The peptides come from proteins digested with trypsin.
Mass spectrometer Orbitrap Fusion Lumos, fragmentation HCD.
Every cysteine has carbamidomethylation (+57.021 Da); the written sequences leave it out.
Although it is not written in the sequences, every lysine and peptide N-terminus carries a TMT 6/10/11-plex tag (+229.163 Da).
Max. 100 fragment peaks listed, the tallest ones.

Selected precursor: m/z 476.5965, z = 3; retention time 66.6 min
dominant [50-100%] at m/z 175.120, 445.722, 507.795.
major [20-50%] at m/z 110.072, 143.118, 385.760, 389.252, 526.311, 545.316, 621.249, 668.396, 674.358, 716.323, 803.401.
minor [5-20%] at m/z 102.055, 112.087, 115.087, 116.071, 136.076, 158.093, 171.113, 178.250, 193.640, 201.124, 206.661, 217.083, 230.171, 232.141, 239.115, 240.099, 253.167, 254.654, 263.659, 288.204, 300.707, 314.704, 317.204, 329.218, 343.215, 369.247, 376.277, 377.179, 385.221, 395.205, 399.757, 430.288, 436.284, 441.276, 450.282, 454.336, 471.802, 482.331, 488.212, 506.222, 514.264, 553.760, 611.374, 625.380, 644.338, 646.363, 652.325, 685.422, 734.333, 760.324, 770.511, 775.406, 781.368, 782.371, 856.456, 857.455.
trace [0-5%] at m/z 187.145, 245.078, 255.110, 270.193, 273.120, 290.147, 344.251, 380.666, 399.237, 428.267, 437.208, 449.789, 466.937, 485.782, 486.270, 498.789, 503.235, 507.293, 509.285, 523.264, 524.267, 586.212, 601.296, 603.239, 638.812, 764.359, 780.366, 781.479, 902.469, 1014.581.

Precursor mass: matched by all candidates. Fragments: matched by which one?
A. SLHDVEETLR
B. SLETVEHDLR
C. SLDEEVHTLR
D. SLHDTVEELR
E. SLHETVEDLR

The answer is SLDEEVHTLR, option C.

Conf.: 99%
Interpreted peaks: {"102.055": "imm. E", "110.072": "imm. H", "112.087": "imm. R-NH3", "158.093": "y1-NH3", "175.120": "y1", "230.171": "whole tag", "254.654": "y4-H2O++", "263.659": "y4++", "270.193": "y2-H2O", "288.204": "y2", "317.204": "b1", "389.252": "y3", "430.288": "b2", "509.285": "y4-NH3", "526.311": "y4", "545.316": "b3", "625.380": "y5", "646.363": "a4", "674.358": "b4", "775.406": "a5", "803.401": "b5", "902.469": "b6"}